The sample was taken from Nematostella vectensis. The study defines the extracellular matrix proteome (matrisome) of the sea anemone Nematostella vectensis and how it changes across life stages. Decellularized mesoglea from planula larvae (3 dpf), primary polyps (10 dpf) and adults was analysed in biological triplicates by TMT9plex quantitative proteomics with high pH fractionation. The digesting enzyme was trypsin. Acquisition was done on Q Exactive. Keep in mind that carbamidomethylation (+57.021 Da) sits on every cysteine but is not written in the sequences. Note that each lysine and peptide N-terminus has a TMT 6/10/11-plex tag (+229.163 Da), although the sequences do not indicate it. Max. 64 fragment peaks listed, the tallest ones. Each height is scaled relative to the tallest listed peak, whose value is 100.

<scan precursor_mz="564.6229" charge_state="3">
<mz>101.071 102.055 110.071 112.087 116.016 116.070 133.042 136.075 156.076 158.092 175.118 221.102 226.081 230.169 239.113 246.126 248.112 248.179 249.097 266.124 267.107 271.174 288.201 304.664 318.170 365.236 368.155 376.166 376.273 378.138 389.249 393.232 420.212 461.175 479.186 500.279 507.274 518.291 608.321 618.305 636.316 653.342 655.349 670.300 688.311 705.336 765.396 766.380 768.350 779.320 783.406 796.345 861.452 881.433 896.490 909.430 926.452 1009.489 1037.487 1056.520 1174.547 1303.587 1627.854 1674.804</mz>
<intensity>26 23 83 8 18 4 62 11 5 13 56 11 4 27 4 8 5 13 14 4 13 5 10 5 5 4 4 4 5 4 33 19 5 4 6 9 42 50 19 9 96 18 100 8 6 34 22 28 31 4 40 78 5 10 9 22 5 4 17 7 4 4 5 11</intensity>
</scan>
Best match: YNECIQHETLR [90%]
Elemental formula: C69[13C]4H115N20[15N]O23S; Measured neutral mass: 1690.847 Da; Stretches of unproven order: none
Peak identities:
  101.07 Q immonium
  102.06 E immonium
  110.07 H immonium
  112.09 R-NH3 immonium
  133.04 C(cam) immonium
  136.08 Y immonium
  158.09 y_1-NH3
  175.12 y_1
  230.17 intact tag
  239.11 int(HE-CO)
  249.10 int(HE-H2O)
  266.12 int(QH)
  267.11 int(HE)
  271.17 y_2-NH3
  288.20 y_2
  365.24 a_1
  368.16 int(HET)
  389.25 y_3
  393.23 b_1
  500.28 y_4-H2O
  507.27 b_2
  518.29 y_4
  608.32 a_3
  618.31 b_3-H2O
  636.32 b_3
  655.35 y_5
  765.40 y_6-H2O
  766.38 y_6-NH3
  768.35 a_4
  779.32 b_4-NH3
  783.41 y_6
  796.35 b_4
  881.43 a_5
  896.49 y_7
  909.43 b_5
  1009.49 a_6
  1037.49 b_6
  1056.52 y_8
  1174.55 b_7
  1303.59 b_8